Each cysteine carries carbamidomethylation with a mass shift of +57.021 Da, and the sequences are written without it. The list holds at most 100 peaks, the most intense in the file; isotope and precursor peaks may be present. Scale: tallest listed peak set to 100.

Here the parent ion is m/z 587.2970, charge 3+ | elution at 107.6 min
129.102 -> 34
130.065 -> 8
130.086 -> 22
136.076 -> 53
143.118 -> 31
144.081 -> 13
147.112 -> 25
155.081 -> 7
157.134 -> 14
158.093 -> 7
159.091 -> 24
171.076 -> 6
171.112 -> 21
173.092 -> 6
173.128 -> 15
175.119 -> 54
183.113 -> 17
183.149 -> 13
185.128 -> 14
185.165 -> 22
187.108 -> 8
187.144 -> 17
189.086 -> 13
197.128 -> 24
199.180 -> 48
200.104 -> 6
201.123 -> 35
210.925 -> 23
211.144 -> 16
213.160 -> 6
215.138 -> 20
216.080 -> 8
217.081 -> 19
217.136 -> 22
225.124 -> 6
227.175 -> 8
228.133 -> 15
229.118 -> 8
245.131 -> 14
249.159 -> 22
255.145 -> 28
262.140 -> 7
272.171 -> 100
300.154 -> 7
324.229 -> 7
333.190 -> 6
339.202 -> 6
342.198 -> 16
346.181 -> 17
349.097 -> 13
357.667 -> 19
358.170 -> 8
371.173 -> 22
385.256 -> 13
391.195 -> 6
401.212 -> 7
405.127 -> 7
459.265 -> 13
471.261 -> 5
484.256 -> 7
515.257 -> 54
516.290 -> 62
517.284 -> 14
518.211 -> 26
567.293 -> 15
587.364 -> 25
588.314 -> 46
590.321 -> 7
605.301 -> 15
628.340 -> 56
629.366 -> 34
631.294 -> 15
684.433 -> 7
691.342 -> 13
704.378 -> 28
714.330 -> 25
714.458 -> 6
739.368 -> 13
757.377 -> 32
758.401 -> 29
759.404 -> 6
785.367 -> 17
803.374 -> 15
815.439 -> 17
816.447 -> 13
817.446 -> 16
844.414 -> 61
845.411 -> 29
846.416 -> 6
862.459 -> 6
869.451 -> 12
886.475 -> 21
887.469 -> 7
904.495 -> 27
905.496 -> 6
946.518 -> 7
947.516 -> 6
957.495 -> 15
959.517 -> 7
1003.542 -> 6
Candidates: {"M[Oxidation]PCLITALSELNEPR": "confident"}
Modified residues: oxidation on M1; Monoisotopic mass: 1758.8644 Da; Precursor error: +2.7 ppm; Matched intensity: 34%; Bonds covered: 12 of 14
Assignments: 272.171 [y2]; 844.414 [y7]; 628.340 [y5]; 175.119 [y1]; 515.257 [y4]; 757.377 [y6]; 845.411 [y7 13C]; 758.401 [y13^2]; 255.145 [y2-17]; 518.211 [b4]; 714.330 [b6-18]; 371.173 [int. PCL]; 785.367 [b7-18]; 631.294 [b5]; 957.495 [y8]; 567.293 [b5-64]; 803.374 [b7]; 739.368 [y6-18]; 484.256 [int. PCLI]; 401.212 [y3]; 158.093 [y1-17]; 405.127 [b3]; 846.416 [y7 13C2]

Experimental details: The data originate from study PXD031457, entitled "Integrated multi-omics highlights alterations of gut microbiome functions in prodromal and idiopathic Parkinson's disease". Conditions of this sample: organism: human gut metagenome; material: feces. Digestion: trypsin. MS instrument: Q Exactive HF.